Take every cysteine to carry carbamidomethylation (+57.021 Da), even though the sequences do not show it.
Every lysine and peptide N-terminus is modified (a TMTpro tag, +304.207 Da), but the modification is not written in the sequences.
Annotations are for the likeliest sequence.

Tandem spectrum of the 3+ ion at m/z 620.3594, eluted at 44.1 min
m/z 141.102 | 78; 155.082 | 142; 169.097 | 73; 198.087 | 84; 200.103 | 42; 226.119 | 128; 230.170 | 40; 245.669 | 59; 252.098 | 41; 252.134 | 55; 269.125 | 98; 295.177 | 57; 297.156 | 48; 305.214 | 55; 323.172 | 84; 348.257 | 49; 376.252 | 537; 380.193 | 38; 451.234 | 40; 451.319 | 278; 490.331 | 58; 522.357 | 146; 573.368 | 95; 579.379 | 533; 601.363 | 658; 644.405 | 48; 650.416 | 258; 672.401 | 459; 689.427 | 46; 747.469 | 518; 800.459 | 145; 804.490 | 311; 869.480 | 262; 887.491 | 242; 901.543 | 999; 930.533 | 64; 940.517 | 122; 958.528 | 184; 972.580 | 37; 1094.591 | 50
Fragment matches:
mz,ion
141.102,int. AP-CO
155.082,int. PG
169.097,int. AP
200.103,int. QA
226.119,int. PQ
252.134,int. PGP
297.156,int. PQA
305.214,whole tag
323.172,int. APGP
348.257,a1+
376.252,b1+
380.193,int. PGPAG
451.319,y1+
522.357,y2+
573.368,a3+
579.379,y3+
601.363,b3+
644.405,a4+
650.416,y4+
672.401,b4+
747.469,y5+
800.459,b5+
804.490,y6+
869.480,b6-H2O+
887.491,b6+
901.543,y7+
930.533,a7+
940.517,b7-H2O+
958.528,b7+
972.580,y8+
1094.591,b9-H2O+
Putative peptide: APQAQSAPGPAGAK (confident, 99%)
Mods: only the fixed ones | Calculated monoisotopic mass: 1858.0558 Da | Precursor error: +0.3 ppm | Explained intensity: 93% | Bonds covered: 12 of 13 | Organism: Rattus norvegicus | Precursor neutral mass: 1858.056 Da | Stretches of unproven order: P2-Q3

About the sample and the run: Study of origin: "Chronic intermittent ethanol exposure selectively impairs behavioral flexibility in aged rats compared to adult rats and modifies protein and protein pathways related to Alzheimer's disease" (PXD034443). Taxon: Rattus norvegicus. Experimental condition: material: hippocampus; time: young adult (8 weeks old at start); tmt mix: ethanol gavage and water gavage rats; fraction: 4. Protein cleavage by trypsin. The mass spectrometer was Q Exactive HF.